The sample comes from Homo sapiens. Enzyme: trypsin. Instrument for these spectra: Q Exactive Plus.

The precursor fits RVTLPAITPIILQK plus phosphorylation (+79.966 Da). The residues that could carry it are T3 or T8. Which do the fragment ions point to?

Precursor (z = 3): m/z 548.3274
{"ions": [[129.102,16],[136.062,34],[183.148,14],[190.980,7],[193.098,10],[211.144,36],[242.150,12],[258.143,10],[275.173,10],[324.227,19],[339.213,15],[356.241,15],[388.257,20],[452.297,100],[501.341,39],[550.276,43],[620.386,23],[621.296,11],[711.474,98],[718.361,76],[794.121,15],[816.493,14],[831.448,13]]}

Site: T3. Peptide: RVT[Phospho]LPAITPIILQK. Take b4 at 550.276, b6 at 718.361 and b7 at 831.448: this evidence fits T3 and not T8.

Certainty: 99%
Fragment matches: y1-H2O at 129.102 | int(LP-CO) at 183.148 | int(LP) at 211.144 | int(LQ) at 242.150 | y2-NH3 at 258.143 | y2 at 275.173 | int(PII) at 324.227 | b3-H3PO4 at 339.213 | y6++ at 356.241 | y3 at 388.257 | b4-H3PO4 at 452.297 | y4 at 501.341 | b4 at 550.276 | b6-H3PO4 at 620.386 | y6 at 711.474 | b6 at 718.361 | b7 at 831.448